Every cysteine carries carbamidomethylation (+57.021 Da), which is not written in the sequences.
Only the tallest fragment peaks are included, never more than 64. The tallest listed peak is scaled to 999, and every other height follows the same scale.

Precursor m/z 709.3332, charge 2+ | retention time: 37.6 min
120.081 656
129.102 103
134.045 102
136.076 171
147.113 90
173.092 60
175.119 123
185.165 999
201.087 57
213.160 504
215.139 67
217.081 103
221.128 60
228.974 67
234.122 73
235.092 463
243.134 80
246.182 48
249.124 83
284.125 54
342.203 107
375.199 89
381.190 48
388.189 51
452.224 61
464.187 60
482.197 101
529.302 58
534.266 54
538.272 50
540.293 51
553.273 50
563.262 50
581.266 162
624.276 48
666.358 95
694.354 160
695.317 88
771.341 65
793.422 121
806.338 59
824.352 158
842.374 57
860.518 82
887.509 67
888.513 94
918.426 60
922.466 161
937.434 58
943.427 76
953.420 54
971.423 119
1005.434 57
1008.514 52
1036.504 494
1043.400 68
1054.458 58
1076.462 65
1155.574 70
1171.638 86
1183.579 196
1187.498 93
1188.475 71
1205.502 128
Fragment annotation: a2 185.165; immonium F 120.081; b2 213.160; b10 1036.504; y2 235.092; b11 1183.579; b9 922.466; b7 694.354; y11 1205.502; b8 793.422; b3 342.203; y2-H2O 217.081; y1 134.045; a7 666.358; y11-H2O 1187.498; internal-FT 249.124; internal-LE 243.134; y11-NH3 1188.475; a11 1155.574; internal-LE-CO 215.139; y10 1076.462; internal-FT-CO 221.128; internal-EA-CO 173.092; internal-EA 201.087; y9 1005.434; a10 1008.514; internal-SGHV 381.190
Match: VLEASGHVENFTD [secure, 99%]
Modified residues: none | Theoretical neutral mass: 1416.6521 Da | Mass error: -0.2 ppm | Precursor neutral mass: 1416.652 Da | Order not shown by the fragments: V1-L2, S5-H7

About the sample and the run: Experimental condition: organism: Metallosphaera javensis and Candidatus Micrarchaeota ARM-1; material: whole cells; treatment: co-culture with symbiont ARM-1. Enzyme: trypsin. Data were collected with HCD fragmentation on Orbitrap Exploris 480.